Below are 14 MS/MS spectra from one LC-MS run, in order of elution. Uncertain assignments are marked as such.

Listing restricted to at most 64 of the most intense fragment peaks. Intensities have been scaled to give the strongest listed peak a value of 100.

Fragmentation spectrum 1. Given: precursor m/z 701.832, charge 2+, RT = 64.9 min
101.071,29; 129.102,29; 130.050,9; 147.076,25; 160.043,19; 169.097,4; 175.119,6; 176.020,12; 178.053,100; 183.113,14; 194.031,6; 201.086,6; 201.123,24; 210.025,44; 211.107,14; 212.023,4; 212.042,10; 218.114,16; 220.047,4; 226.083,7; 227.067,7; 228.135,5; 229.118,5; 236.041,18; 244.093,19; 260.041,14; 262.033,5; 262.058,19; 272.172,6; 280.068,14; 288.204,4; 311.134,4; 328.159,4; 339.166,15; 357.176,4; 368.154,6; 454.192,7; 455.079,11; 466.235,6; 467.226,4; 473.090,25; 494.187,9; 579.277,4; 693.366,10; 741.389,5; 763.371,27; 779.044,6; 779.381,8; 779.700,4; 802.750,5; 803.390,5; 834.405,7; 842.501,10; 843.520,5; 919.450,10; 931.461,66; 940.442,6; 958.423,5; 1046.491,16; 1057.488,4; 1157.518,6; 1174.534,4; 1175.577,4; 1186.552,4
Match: EVQDPAPAQVQAQ and a sodium ion in place of a proton (+21.982 Da), position not fixed by the fragments
Reliability: fairly confident
Could also be: n/a
Precursor neutral mass: 1401.649 Da
Fragment ions: 101.071 -> imm Q, 130.050 -> y1-17, 147.076 -> y1, 201.086 -> y2-17, 201.123 -> a2, 211.107 -> b2-18, 218.114 -> y2, 229.118 -> b2, 328.159 -> y3-18, 339.166 -> b3-18, 357.176 -> b3, 494.187 -> b4, 741.389 -> y7, 958.423 -> b9, 1046.491 -> y10, 1057.488 -> b10, 1157.518 -> y11-17, 1174.534 -> y11

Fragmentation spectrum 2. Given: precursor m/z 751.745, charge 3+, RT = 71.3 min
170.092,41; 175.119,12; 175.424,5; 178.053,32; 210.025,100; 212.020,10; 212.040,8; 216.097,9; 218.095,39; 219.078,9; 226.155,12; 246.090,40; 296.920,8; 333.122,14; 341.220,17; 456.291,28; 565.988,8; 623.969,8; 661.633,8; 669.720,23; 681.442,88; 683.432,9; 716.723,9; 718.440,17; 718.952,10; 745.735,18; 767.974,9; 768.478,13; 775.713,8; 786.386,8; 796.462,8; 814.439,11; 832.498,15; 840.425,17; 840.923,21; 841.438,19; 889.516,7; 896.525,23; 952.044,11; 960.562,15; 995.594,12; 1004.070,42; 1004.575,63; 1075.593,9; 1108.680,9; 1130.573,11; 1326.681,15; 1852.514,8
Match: NMSQEQVAQKLAKDPKPAIR isolated at M+1
Reliability: confident
Could also be: n/a
Molecular formula: C96H166N30O30S
Explained intensity: 55%
Precursor neutral mass: 2252.213 Da (M+1 peak)
Fragment ions: 175.119 -> y1, 216.097 -> int(SQ), 218.095 -> a2, 219.078 -> int(MS), 226.155 -> int(PK), 246.090 -> b2, 333.122 -> b3, 341.220 -> y6^2, 456.291 -> y4, 681.442 -> y6, 718.440 -> y13^2, 745.735 -> prec-17^3, 767.974 -> y14^2, 768.478 -> y14^2+i, 786.386 -> b14^2, 796.462 -> y7, 896.525 -> y16^2, 952.044 -> y17-17^2, 960.562 -> y17^2, 995.594 -> y9, 1004.070 -> y18^2, 1004.575 -> y18^2+i, 1108.680 -> y10

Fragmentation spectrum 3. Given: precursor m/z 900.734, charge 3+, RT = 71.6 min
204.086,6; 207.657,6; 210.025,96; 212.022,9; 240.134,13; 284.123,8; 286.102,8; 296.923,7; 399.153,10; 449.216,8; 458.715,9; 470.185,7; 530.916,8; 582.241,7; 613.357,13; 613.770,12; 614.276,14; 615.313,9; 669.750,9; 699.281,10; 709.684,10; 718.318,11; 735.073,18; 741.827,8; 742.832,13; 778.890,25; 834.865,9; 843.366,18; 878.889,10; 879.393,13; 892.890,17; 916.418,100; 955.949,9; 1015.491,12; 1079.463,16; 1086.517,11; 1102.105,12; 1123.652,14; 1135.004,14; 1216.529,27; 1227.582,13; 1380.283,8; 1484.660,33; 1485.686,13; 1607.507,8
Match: SSEKNEDFAAHPGEDAVPTGPDCQAK
Reliability: fairly confident
Could also be: n/a
Molecular formula: C112H170N32O44S
Explained intensity: 47%
Precursor neutral mass: 2699.180 Da
Fragment ions: 284.123 -> int(PGE), 286.102 -> b3-18, 399.153 -> int(PGED), 449.216 -> y4, 458.715 -> y9^2, 470.185 -> int(PGEDA), 718.318 -> y7, 742.832 -> y15^2, 843.366 -> b16^2, 892.890 -> b17^2, 916.418 -> y9, 955.949 -> y19^2, 1015.491 -> y10, 1079.463 -> b10, 1086.517 -> y11, 1135.004 -> y22^2, 1216.529 -> b11, 1484.660 -> y15

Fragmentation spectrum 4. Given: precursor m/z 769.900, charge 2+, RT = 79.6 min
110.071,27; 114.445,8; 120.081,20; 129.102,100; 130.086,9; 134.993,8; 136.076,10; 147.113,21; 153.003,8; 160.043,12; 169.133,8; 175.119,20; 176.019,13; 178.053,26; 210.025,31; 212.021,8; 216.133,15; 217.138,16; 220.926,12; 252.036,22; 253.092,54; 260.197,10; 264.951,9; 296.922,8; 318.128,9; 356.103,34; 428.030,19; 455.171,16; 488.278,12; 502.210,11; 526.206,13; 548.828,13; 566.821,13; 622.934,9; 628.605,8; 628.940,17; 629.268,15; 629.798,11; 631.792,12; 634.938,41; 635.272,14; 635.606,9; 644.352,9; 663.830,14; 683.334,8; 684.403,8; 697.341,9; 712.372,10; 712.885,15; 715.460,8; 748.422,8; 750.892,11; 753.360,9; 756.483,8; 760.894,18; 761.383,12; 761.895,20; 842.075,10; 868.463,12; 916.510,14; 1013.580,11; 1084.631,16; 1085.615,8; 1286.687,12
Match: DHCVAHKLFNNLK
Reliability: confident
Could also be: n/a
Molecular formula: C68H107N21O18S
Explained intensity: 41%
Precursor neutral mass: 1537.785 Da
Fragment ions: 110.071 -> imm H, 120.081 -> imm F, 129.102 -> y1-18, 130.086 -> y1-17, 147.113 -> y1, 253.092 -> b2, 260.197 -> y2, 356.103 -> b3, 455.171 -> b4, 488.278 -> y4, 526.206 -> b5, 631.792 -> b11-17^2, 712.372 -> y12^2, 748.422 -> y6, 760.894 -> prec-18^2, 761.383 -> prec-17^2, 1013.580 -> y8, 1084.631 -> y9, 1286.687 -> y11

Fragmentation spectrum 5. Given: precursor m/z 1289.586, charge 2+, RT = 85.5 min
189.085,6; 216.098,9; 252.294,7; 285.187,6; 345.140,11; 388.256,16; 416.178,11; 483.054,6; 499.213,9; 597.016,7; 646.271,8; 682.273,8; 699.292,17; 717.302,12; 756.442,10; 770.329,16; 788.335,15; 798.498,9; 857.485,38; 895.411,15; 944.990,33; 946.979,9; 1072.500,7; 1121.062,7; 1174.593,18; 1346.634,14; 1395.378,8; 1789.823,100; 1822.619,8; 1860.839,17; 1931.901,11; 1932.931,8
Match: SQEATEAAPSC(+57.02)VGDMADTPRDAGLK isolated at M+1
Reliability: fairly confident
Could also be: n/a
Molecular formula: C103H169N31O42S2
Explained intensity: 75%
Precursor neutral mass: 2577.157 Da (M+1 peak)
Fragment ions: 216.098 -> b2, 345.140 -> b3, 388.256 -> y4, 416.178 -> b4, 499.213 -> b5-18, 646.271 -> b6, 699.292 -> b7-18, 717.302 -> b7, 756.442 -> y7, 770.329 -> b8-18, 788.335 -> b8, 857.485 -> y8, 895.411 -> y17^2, 1072.500 -> y21-18^2, 1174.593 -> y11, 1346.634 -> y13, 1789.823 -> y17, 1860.839 -> y18, 1931.901 -> y19

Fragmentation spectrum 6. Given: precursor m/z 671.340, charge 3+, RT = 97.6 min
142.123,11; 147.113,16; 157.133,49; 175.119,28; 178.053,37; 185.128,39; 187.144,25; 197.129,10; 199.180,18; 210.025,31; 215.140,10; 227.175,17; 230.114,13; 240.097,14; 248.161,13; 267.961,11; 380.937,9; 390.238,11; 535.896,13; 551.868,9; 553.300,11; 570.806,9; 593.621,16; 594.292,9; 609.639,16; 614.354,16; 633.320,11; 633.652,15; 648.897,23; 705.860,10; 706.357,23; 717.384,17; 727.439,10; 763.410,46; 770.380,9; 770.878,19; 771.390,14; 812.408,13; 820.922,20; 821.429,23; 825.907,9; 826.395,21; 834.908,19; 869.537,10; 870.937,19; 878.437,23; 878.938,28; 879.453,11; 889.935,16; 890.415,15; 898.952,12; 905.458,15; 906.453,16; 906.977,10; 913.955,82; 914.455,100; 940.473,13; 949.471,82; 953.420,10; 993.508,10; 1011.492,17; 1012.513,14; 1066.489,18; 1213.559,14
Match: LTQQEAAEKAQQMYAATK isolated at M+2
Reliability: fairly confident
Could also be: n/a
Molecular formula: C85H140N24O30S
Explained intensity: 17%
Precursor neutral mass: 2010.998 Da (M+2 peak)
Fragment ions: 147.113 -> y1, 187.144 -> a2, 197.129 -> b2-18, 215.140 -> b2, 248.161 -> y2, 390.238 -> y4, 553.300 -> y5, 705.860 -> y13^2, 706.357 -> y13^2+i, 770.380 -> y14^2, 770.878 -> y14^2+i, 812.408 -> y7, 825.907 -> y15-17^2, 889.935 -> y16-17^2, 940.473 -> y8, 1011.492 -> y9

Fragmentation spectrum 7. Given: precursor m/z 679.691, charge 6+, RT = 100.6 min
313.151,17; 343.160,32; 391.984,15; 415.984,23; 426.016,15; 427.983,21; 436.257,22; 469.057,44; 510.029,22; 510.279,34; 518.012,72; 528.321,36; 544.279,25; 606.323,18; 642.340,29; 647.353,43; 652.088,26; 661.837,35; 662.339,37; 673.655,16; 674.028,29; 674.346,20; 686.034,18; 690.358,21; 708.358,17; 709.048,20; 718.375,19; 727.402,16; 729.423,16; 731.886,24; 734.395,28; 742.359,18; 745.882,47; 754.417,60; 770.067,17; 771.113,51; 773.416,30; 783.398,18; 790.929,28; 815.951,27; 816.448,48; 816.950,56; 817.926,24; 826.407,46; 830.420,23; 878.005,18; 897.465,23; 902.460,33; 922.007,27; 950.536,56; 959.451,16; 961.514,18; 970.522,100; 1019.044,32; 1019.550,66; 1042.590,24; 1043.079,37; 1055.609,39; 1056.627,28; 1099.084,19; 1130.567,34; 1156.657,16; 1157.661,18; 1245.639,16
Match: GSPAPAVLAEEARAEGQLQASPPGAAEGHLEKPVPEPQRK isolated at M+3
Reliability: tentative
Could also be: GSPAPAVLAEEARAEGQLQ(+0.98)ASPPGAAEGHLEKPVPEPQRK isolated at M+2, doubtful
Precursor neutral mass: 4072.102 Da (M+3 peak)
Fragment ions for the first candidate: 313.151 -> b4, 436.257 -> int(PAPAV), 528.321 -> y4, 647.353 -> y18^3, 729.423 -> y12^2, 754.417 -> y6, 817.926 -> b17^2, 922.007 -> y17^2, 950.536 -> y8, 961.514 -> y18-18^2, 970.522 -> y18^2, 1019.044 -> y19^2, 1019.550 -> y19^2+i

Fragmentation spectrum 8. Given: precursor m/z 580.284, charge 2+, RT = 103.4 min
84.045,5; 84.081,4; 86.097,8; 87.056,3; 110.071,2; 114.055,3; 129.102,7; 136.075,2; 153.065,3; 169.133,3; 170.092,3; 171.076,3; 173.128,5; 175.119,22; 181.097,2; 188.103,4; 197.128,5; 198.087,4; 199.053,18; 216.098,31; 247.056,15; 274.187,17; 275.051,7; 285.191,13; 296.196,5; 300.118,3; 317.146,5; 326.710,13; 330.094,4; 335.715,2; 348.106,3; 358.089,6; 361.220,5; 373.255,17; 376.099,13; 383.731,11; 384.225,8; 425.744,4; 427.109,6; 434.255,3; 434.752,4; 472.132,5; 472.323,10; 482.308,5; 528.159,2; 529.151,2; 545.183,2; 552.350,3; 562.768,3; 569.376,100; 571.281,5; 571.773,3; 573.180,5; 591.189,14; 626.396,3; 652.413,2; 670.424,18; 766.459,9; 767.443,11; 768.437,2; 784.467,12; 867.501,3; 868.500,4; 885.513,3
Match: C(+39.99)MTNTPVVVR
Reliability: leaning
Could also be: n/a
Precursor neutral mass: 1158.553 Da
Fragment ions: 87.056 -> imm N, 169.133 -> int(PV-28), 175.119 -> y1, 188.103 -> int(TN-28), 197.128 -> int(PV), 198.087 -> int(TN-18), 216.098 -> int(TN), 247.056 -> a2, 274.187 -> y2, 275.051 -> b2, 285.191 -> y5^2, 296.196 -> int(PVV), 317.146 -> int(TNT), 326.710 -> y6-18^2, 335.715 -> y6^2, 348.106 -> a3, 358.089 -> b3-18, 373.255 -> y3, 376.099 -> b3, 383.731 -> y7-18^2, 384.225 -> y7-17^2, 434.255 -> y8-18^2, 472.132 -> b4-18, 472.323 -> y4, 552.350 -> y5-17, 569.376 -> y5, 571.281 -> prec-18^2, 571.773 -> prec-17^2, 573.180 -> b5-18, 591.189 -> b5, 652.413 -> y6-18, 670.424 -> y6, 766.459 -> y7-18, 767.443 -> y7-17, 784.467 -> y7, 867.501 -> y8-18, 885.513 -> y8

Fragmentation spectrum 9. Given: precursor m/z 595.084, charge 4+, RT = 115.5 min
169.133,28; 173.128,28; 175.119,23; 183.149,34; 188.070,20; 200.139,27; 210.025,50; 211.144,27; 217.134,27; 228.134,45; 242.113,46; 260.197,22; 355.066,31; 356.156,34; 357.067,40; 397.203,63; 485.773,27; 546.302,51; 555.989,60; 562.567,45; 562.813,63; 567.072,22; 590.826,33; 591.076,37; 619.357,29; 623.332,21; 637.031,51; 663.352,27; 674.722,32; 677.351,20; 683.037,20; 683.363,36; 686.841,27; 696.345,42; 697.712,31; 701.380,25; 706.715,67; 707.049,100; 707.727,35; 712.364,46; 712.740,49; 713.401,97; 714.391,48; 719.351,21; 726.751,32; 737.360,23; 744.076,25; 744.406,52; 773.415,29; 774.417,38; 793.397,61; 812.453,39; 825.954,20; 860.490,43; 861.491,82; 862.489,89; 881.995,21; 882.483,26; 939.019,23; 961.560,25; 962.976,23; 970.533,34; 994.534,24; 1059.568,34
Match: not identified
Precursor neutral mass: 2376.307 Da

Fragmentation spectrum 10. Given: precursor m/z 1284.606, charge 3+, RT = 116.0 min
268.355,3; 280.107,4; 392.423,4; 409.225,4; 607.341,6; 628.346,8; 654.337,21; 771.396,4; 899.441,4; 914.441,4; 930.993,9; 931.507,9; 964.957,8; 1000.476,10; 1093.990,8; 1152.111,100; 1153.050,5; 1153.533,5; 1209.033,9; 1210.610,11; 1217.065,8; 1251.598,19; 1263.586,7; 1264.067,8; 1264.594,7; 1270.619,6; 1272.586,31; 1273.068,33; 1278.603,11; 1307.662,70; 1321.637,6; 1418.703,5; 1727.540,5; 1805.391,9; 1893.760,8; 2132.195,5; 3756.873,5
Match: WIDAQREKQDLGEEETEETQQPPLGGEEPTWPK isolated at M+1
Reliability: fairly confident
Could also be: WIDAQREKQDLGEEETEETQ(+0.98)QPPLGGEEPTWPK, doubtful
Molecular formula: C167H252N44O61
Explained intensity: 44%
Precursor neutral mass: 3850.796 Da (M+1 peak)
Fragment ions for the first candidate: 628.346 -> y5, 654.337 -> y12^2, 899.441 -> b7, 914.441 -> b15^2, 964.957 -> b16^2, 1000.476 -> y9, 1093.990 -> b18^2, 1210.610 -> y11, 1263.586 -> b21-18^2, 1264.067 -> b21-17^2, 1270.619 -> b10, 1272.586 -> b21^2, 1278.603 -> prec-17^3, 1307.662 -> y12, 1418.703 -> y13-17

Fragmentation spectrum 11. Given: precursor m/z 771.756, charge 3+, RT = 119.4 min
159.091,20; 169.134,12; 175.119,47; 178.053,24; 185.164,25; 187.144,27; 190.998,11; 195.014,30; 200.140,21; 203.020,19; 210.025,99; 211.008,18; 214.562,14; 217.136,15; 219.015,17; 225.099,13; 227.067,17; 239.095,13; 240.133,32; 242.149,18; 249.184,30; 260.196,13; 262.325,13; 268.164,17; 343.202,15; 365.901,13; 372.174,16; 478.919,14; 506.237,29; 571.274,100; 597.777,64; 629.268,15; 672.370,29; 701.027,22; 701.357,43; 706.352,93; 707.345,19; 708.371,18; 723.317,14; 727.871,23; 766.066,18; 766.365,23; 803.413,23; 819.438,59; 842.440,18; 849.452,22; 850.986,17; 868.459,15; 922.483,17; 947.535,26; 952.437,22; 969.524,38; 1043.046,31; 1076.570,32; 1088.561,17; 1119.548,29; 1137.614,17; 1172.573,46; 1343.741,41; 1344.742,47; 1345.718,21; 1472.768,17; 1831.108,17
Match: KVIEEQLEPAVEKISIMAER isolated at M+1
Reliability: confident
Could also be: n/a
Molecular formula: C101H174N26O33S
Explained intensity: 32%
Precursor neutral mass: 2312.246 Da (M+1 peak)
Fragment ions: 175.119 -> y1, 268.164 -> int(PAV), 372.174 -> int(IEE), 506.237 -> y4, 672.370 -> y12^2, 706.352 -> y6, 819.438 -> y7, 947.535 -> y8, 969.524 -> b8, 1043.046 -> y18^2, 1076.570 -> y9, 1137.614 -> b10, 1343.741 -> y12, 1344.742 -> y12+i, 1472.768 -> y13

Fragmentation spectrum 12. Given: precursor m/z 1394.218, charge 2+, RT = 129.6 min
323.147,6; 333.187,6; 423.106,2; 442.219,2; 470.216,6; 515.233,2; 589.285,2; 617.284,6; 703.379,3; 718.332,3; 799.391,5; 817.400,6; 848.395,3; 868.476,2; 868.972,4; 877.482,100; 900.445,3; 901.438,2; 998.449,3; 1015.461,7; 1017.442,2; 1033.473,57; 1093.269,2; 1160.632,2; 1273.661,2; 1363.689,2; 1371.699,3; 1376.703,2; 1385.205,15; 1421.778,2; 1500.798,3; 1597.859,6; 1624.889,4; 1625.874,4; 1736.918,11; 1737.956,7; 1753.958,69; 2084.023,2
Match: ANHFFTVTDPRNILLTNEQLESAR isolated at M+1
Reliability: fairly confident
Could also be: n/a
Molecular formula: C122H192N36O39
Explained intensity: 87%
Precursor neutral mass: 2786.421 Da (M+1 peak)
Fragment ions: 323.147 -> b3, 333.187 -> y3, 442.219 -> a4, 470.216 -> b4, 589.285 -> a5, 617.284 -> b5, 703.379 -> y6, 718.332 -> b6, 799.391 -> b7-18, 817.400 -> b7, 868.476 -> y15-18^2, 868.972 -> y15-17^2, 877.482 -> y15^2, 900.445 -> b8-18, 1015.461 -> b9-18, 1033.473 -> b9, 1273.661 -> y11, 1385.205 -> prec-17^2, 1500.798 -> y13, 1736.918 -> y15-17, 1753.958 -> y15

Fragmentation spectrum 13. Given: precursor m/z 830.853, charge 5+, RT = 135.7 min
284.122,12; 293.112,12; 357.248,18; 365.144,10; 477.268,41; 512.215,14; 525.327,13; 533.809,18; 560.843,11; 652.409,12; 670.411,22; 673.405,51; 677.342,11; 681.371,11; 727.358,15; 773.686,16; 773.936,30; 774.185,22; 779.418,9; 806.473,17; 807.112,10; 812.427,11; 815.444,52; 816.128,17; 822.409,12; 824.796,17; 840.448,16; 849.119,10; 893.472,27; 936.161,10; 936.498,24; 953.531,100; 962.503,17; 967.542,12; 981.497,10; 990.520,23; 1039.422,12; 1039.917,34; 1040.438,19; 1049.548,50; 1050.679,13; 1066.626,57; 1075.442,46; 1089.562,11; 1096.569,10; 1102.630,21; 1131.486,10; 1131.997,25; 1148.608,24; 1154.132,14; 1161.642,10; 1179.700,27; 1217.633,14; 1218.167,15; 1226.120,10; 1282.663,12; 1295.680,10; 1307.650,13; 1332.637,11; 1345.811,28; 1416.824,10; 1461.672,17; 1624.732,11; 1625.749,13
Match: ILDKSLPADILYEDQQC(+57.02)LVFRDVAPQAPVHFLVIPK isolated at M+2
Reliability: fairly confident
Could also be: ILDKSLPADILYEDQQ(+0.98)C(+57.02)LVFRDVAPQAPVHFLVIPK isolated at M+1, doubtful
Molecular formula: C192H303N47O53S
Explained intensity: 43%
Precursor neutral mass: 4149.229 Da (M+2 peak)
Fragment ions for the first candidate: 284.122 -> int(PAD), 293.112 -> int(YE), 357.248 -> y3, 477.268 -> b9^2, 525.327 -> y9^2, 533.809 -> b10^2, 560.843 -> y10^2, 652.409 -> b6-18, 670.411 -> b6, 673.405 -> y12^2, 936.161 -> y24^3, 936.498 -> b9-17, 953.531 -> b9, 967.542 -> y17^2, 990.520 -> y25^3, 1049.548 -> b18-18^2, 1066.626 -> b10, 1179.700 -> b11, 1345.811 -> y12, 1416.824 -> y13

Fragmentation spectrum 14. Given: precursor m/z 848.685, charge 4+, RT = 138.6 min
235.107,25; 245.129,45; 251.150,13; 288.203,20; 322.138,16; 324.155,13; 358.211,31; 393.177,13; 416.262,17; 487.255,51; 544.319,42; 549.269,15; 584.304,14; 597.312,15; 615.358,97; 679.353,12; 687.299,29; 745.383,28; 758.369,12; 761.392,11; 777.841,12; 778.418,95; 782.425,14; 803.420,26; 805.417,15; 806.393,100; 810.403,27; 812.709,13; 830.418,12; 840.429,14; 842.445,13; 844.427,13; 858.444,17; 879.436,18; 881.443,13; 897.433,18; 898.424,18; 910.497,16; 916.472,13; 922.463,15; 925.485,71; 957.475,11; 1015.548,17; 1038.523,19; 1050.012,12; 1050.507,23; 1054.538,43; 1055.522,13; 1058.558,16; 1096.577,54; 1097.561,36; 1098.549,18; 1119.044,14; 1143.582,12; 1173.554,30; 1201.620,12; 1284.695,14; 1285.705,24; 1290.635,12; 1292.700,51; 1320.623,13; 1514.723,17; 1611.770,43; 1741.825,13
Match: YASLLKYAGEPVPFIEPPESFEFYAQQLR isolated at M+2
Reliability: confident
Could also be: n/a
Molecular formula: C162H233N35O45
Explained intensity: 58%
Precursor neutral mass: 3390.711 Da (M+2 peak)
Fragment ions: 235.107 -> b2, 245.129 -> int(PF), 288.203 -> y2, 322.138 -> b3, 324.155 -> int(EPP), 358.211 -> int(PFI), 416.262 -> y3, 487.255 -> int(PFIE), 544.319 -> y4, 584.304 -> int(PFIEP), 597.312 -> b11^2, 615.358 -> y5, 687.299 -> int(PPESFE), 761.392 -> y6-17, 778.418 -> y6, 806.393 -> y13^2, 910.497 -> b8, 925.485 -> y7, 1054.538 -> y8, 1096.577 -> b10, 1292.700 -> b12, 1514.723 -> y12, 1611.770 -> y13

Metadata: The study covers Homo sapiens and Mus musculus. Protein cleavage by trypsin. The measurements were made on Q Exactive.